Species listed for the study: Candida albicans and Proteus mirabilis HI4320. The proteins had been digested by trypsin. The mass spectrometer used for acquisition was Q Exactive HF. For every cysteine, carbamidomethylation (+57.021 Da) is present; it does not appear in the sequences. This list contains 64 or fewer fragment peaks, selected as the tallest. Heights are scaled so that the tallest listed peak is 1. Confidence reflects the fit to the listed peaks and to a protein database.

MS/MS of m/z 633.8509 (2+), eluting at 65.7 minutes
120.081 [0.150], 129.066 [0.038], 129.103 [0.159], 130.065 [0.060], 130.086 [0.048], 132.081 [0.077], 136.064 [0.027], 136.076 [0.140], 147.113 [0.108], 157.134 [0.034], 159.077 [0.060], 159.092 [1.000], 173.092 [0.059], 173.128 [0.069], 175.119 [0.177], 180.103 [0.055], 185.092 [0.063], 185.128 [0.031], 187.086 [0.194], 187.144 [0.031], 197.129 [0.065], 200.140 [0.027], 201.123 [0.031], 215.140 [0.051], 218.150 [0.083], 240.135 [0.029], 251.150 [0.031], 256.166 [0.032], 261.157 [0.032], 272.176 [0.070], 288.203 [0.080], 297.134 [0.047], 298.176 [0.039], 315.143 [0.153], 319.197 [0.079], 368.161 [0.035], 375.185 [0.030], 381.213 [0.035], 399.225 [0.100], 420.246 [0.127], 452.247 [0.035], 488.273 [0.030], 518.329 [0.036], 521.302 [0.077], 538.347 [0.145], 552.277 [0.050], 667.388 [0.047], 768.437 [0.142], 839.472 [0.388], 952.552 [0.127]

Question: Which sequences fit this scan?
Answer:
#1 GAWIATEHLIR | very strong, 99%

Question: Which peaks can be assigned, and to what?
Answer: [(159.092, "imm. W"), (839.472, "y7"), (175.119, "y1"), (315.143, "b3"), (538.347, "y4"), (768.437, "y6"), (952.552, "y8"), (288.203, "y2"), (173.092, "int(AT)"), (667.388, "y5"), (297.134, "b3-H2O"), (129.066, "b2"), (157.134, "int(IA-CO)"), (185.128, "int(IA)"), (251.150, "int(HL)")]

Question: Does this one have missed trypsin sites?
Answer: Missed cleavages: none.